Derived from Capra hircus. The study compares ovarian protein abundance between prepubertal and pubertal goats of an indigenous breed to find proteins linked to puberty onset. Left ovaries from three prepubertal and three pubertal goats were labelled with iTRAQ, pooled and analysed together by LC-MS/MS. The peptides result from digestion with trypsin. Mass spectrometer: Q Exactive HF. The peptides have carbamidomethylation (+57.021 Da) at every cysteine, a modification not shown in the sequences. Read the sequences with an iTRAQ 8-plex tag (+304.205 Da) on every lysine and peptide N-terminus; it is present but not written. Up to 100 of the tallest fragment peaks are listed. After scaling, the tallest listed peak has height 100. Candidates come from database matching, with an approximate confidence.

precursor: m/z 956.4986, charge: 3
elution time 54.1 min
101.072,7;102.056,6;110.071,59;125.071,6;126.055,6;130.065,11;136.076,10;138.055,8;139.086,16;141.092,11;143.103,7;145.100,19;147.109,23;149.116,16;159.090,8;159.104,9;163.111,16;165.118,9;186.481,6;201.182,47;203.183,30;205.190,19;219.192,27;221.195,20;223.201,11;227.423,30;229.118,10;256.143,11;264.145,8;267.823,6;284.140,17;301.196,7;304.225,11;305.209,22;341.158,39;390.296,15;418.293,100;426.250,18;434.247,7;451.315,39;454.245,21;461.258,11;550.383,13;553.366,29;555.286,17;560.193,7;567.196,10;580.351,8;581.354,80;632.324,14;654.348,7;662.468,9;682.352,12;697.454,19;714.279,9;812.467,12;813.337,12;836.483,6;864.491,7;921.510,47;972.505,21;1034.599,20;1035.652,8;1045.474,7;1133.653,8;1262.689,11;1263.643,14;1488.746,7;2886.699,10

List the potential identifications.
LYPWGIVEVENPGHCDFVK [99%]

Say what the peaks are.
418.293 b1 | 581.354 b2 | 110.071 imm. H | 921.510 b5 | 451.315 y1 | 341.158 internal PWG | 553.366 a2 | 305.209 whole tag | 972.505 y5 | 1034.599 b6 | 697.454 y3 | 555.286 y6++ | 390.296 a1 | 1263.643 y8 | 632.324 y8++ | 550.383 y2 | 812.467 y4 | 682.352 internal PWGIVE | 1262.689 b8 | 567.196 internal PGHCD | 136.076 imm. Y | 229.118 internal VE | 159.090 imm. W | 1133.653 b7 | 864.491 b4 | 102.056 imm. E